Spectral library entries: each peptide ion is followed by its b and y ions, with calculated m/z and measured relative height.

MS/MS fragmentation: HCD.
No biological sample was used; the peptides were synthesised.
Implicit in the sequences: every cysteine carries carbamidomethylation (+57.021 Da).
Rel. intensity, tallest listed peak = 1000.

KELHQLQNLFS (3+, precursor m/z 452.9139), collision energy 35
496.270: 1000 [b8 2+]
106.050: 580 [y1]
439.248: 470 [b7 2+]
253.118: 250 [y2]
552.812: 160 [b9 2+]
508.288: 140 [b4]
375.219: 130 [b6 2+]
749.430: 100 [b6]
991.532: 100 [b8]
318.677: 90 [b5 2+]
636.346: 70 [b5]
877.489: 60 [b7]
371.229: 40 [b3]
254.648: 20 [b4 2+]
258.145: 20 [b2]
1104.616: 20 [b9]
480.245: 10 [y4]

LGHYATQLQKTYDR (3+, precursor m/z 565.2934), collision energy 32
693.854: 1000 [y11 2+]
554.257: 979 [y4]
682.352: 872 [y5]
308.172: 606 [b3]
612.323: 542 [y10 2+]
810.410: 542 [y6]
175.119: 479 [y1]
771.378: 330 [b7]
576.804: 287 [y9 2+]
923.495: 255 [y7]
453.209: 192 [y3]
884.462: 170 [b8]
471.235: 128 [b4]
542.272: 117 [b5]
341.680: 106 [y5 2+]
643.320: 106 [b6]
762.384: 106 [y12 2+]
790.894: 106 [y13 2+]
462.251: 85 [y7 2+]
526.280: 85 [y8 2+]
290.146: 74 [y2]
386.193: 74 [b7 2+]
1051.553: 64 [y8]
1152.601: 43 [y9]
442.735: 32 [b8 2+]
1012.521: 32 [b9]
171.113: 21 [b2]
1223.638: 21 [y10]

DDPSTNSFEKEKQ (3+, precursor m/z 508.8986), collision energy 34
599.291: 1000 [y10 2+]
647.817: 979 [y11 2+]
147.076: 875 [y1]
231.061: 625 [b2]
555.775: 375 [y9 2+]
661.352: 333 [y5]
275.171: 313 [y2]
532.309: 313 [y4]
895.452: 208 [y7]
404.214: 188 [y3]
505.251: 188 [y8 2+]
808.420: 167 [y6]
1009.495: 167 [y8]
1110.543: 104 [y9]
1197.575: 104 [y10]
448.230: 83 [y7 2+]
404.714: 62 [y6 2+]
266.658: 42 [y4 2+]

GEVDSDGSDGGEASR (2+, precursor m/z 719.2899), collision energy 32
1152.440: 1000 [y12]
835.354: 880 [y9]
187.071: 830 [b2]
1037.413: 760 [y11]
576.274: 580 [y6]
950.381: 550 [y10]
691.301: 350 [y7]
778.333: 260 [y8]
333.188: 190 [y3]
286.140: 150 [b3]
1251.508: 150 [y13]
262.151: 130 [y2]
175.119: 90 [y1]
519.252: 60 [y5]
626.258: 60 [y13 2+]
462.231: 50 [y4]
401.167: 40 [b4]
488.199: 40 [b5]
1105.392: 30 [b12]

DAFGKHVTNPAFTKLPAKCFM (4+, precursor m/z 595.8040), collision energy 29
753.342: 1000 [y6]
377.175: 694 [y6 2+]
150.058: 514 [y1]
732.048: 403 [y19 3+]
705.867: 319 [y12 2+]
543.291: 264 [b15 3+]
187.071: 250 [b2]
693.844: 222 [b13 2+]
643.320: 194 [b12 2+]
485.741: 181 [b9 2+]
569.786: 181 [b11 2+]
683.025: 181 [y18 3+]
470.914: 167 [y12 3+]
757.891: 167 [b14 2+]
814.433: 153 [b15 2+]
428.719: 139 [b8 2+]
433.717: 139 [y7 2+]
656.315: 139 [b6]
621.822: 125 [y10 2+]
762.889: 125 [y13 2+]
813.413: 111 [y14 2+]
866.426: 111 [y7]
297.127: 97 [y2]
585.252: 83 [y4]
657.341: 83 [y11 2+]
378.195: 69 [b7 2+]
457.157: 69 [y3]
970.474: 69 [b9]
328.661: 56 [b6 2+]
334.140: 56 [b3]
621.320: 56 [y16 3+]
744.386: 56 [b20 3+]
856.431: 56 [b8]
862.947: 42 [y15 2+]
391.161: 28 [b4]
497.764: 28 [y8 2+]
505.597: 28 [b14 3+]
519.256: 28 [b5]
542.611: 28 [y14 3+]
548.288: 28 [y9 2+]
695.363: 28 [b19 3+]
931.476: 28 [y16 2+]
994.521: 28 [y8]
1042.541: 28 [b19 2+]
1095.569: 28 [y9]
575.642: 14 [b16 3+]
1138.564: 14 [b11]

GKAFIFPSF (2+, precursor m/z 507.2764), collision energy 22
350.171: 1000 [y3]
664.382: 910 [b6]
497.239: 890 [y4]
517.313: 760 [b5]
166.086: 410 [y1]
848.466: 410 [b8]
253.118: 160 [y2]
404.229: 120 [b4]
186.124: 110 [b2]
761.434: 100 [b7]
381.221: 90 [b7 2+]
424.737: 70 [b8 2+]
257.161: 30 [b3]
610.324: 30 [y5]
828.429: 30 [y7]
332.694: 20 [b6 2+]
757.392: 20 [y6]